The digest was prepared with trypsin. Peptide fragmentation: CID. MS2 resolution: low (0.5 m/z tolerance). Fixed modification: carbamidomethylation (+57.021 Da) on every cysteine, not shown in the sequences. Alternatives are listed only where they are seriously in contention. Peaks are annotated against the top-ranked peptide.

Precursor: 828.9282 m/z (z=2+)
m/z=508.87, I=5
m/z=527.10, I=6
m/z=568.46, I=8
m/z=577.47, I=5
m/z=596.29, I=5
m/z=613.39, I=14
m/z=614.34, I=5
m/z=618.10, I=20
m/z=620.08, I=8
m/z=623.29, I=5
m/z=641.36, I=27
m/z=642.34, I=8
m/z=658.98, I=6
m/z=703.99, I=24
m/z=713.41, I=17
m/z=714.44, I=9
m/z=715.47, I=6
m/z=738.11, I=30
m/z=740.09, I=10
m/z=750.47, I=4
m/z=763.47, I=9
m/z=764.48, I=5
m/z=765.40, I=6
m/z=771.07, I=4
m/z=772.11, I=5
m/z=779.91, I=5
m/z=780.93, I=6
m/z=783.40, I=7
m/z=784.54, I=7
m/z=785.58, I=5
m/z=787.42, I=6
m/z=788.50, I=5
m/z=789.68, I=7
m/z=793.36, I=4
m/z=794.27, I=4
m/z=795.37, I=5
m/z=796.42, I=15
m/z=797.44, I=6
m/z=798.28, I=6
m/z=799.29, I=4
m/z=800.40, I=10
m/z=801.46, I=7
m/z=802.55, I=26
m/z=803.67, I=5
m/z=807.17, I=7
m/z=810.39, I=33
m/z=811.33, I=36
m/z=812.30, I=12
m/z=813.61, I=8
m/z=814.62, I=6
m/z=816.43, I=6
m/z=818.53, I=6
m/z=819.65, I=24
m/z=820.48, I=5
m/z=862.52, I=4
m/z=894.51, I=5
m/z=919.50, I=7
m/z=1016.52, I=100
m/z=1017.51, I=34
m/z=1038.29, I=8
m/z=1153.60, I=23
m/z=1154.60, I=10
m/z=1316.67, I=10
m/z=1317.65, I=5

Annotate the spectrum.
- y6, 763.47
- y7, 862.52
- y8, 919.50
- y9, 1016.52
- y9^2, 508.87
- y10, 1153.60
- y11, 1316.67
- y11^2, 658.98
- y14^2, 800.40
- b6, 641.36
- b8, 795.37
- b9, 894.51
- b6-H2O, 623.29
- a6, 613.39
- b6+i, 642.34
- y6+i, 764.48
- y9+i, 1017.51
- y10+i, 1154.60
- y11+i, 1317.65

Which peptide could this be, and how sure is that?
GGIIYHPGVTLENMR [99%]

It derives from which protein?
Glutamate dehydrogenase (gdh, Q7XXT3), residues 100 to 114.

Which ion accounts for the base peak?
The peak at m/z 1016.52 is assigned to y9, which represents the last 9 residues (PGVTLENMR), charge 1+.

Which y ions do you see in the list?
y6, y7, y8, y9, y10, y11 and y14.